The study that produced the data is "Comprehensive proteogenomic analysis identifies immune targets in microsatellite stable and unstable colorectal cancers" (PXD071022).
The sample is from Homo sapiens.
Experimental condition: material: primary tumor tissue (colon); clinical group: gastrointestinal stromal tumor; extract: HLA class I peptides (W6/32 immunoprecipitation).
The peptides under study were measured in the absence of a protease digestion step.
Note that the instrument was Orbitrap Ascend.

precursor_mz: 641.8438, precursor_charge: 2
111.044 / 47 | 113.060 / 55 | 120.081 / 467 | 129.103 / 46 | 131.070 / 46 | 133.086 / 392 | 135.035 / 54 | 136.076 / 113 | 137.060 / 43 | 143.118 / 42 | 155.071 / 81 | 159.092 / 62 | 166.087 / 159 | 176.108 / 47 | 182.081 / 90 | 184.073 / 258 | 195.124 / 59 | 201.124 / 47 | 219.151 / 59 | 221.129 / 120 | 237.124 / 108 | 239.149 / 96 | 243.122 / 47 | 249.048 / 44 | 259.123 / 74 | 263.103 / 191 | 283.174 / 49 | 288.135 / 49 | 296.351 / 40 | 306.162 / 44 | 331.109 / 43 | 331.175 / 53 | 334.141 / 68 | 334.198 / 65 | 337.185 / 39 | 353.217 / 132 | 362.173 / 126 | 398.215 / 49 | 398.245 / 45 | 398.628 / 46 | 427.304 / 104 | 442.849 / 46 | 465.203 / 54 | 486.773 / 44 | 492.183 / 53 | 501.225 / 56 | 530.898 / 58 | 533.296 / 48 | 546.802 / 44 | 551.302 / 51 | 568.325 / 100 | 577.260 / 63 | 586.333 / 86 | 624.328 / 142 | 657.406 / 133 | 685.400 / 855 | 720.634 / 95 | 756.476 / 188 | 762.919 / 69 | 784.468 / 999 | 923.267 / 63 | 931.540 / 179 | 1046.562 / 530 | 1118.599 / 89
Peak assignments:
b7 784.468
b6 685.400
b9 1046.562
imm. F 120.081
int(FD) 263.103
a7 756.476
b8 931.540
y1 166.087
a6 657.406
int(VFD) 362.173
y2 237.124
b5-H2O 568.325
b5 586.333
y3-H2O 334.141
b6-H2O(2+) 334.198
int(LS) 201.124
Candidate sequences:
* RQTLSVVFDAF (99%)
Modifications: none | Calculated monoisotopic mass: 1281.6717 Da | Precursor error: +1.0 ppm | Matched intensity: 55% | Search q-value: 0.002 | From protein: GPI-anchor transamidase component PIGT (PIGT, Q969N2) | Protein's organism: Homo sapiens | Precursor neutral mass: 1281.673 Da | Order taken from the database: R1-S5